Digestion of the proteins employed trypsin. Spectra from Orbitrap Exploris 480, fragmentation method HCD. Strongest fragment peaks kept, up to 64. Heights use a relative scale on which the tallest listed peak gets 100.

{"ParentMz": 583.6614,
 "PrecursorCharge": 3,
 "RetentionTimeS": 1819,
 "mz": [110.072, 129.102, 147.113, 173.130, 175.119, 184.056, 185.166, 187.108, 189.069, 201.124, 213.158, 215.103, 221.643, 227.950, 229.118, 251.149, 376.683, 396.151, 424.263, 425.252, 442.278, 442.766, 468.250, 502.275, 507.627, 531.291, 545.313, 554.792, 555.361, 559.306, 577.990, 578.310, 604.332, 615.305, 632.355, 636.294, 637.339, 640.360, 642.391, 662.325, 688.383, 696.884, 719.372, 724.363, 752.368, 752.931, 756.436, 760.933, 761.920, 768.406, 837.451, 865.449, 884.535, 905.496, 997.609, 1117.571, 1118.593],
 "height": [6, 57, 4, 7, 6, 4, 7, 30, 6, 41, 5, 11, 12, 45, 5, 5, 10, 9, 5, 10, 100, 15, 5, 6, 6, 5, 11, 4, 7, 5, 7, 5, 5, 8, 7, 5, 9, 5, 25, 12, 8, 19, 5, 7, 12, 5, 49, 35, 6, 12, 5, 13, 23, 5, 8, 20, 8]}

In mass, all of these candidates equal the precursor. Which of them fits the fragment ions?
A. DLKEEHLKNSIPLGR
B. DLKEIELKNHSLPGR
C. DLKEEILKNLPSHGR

A (DLKEEHLKNSIPLGR).

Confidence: 0.99
Peak annotations: [(175.119, "y1"), (442.278, "y4"), (221.643, "y4++"), (555.361, "y5"), (642.391, "y6"), (756.436, "y7"), (884.535, "y8"), (442.766, "y8++"), (997.609, "y9"), (632.355, "y11++"), (696.884, "y12++"), (760.933, "y13++"), (507.627, "y13+++"), (229.118, "b2"), (615.305, "b5"), (752.368, "b6"), (376.683, "b6++"), (865.449, "b7"), (425.252, "y4-NH3"), (468.250, "b4-H2O"), (201.124, "a2"), (724.363, "a6"), (837.451, "a7"), (577.990, "prec-NH3+++"), (251.149, "internal-HL"), (396.151, "internal-EEH"), (110.072, "Imm-H")]